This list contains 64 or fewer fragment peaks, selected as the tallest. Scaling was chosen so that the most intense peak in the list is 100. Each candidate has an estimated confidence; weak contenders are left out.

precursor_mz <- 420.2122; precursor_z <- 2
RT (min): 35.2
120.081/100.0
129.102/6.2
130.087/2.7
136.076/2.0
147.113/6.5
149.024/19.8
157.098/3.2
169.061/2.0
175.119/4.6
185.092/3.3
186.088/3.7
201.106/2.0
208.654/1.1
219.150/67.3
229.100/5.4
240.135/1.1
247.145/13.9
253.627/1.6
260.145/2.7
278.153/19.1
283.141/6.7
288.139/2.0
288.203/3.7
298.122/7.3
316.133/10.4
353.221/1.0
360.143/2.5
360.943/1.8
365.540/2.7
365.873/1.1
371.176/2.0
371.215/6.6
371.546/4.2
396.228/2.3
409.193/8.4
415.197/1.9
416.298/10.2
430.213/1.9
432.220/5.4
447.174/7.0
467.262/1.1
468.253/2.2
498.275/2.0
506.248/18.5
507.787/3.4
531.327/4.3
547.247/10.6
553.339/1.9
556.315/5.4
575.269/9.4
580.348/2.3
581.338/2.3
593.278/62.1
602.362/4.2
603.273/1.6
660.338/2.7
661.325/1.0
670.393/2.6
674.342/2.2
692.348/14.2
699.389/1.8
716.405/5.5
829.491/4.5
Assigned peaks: F immonium 120.081; y1-H2O 129.102; y1-NH3 130.087; y1 147.113; int SP-CO 157.098; int SP 185.092; int PM-CO 201.106; a2 219.150; int PM 229.100; b2 247.145; y4^2+ 253.627; y2-H2O 260.145; y2 278.153; y5-H2O^2+ 288.139; int SPM-H2O 298.122; int SPM 316.133; int PMM 360.143; y3 409.193; int SPMM 447.174; y4 506.248; y5-H2O 575.269; y5 593.278; y6-H2O 674.342; y6 692.348
Potential peptides:
- FVSPMMK	0.99
Modifications: none
Calculated mass: 838.4081 Da
Precursor error: +2.1 ppm
Share of listed intensity explained: 72%
Cleavages seen: 6 of 6
From protein: Transmembrane and coiled-coil domain protein 3 (TMCC3, Q9ULS5)
Position in protein: 435-441
Species: Homo sapiens
Measured neutral mass: 838.410 Da
Residues the ladder does not order: none

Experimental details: In terms of species, the sample is from Homo sapiens. Digestion protease: trypsin. Acquired with HCD fragmentation.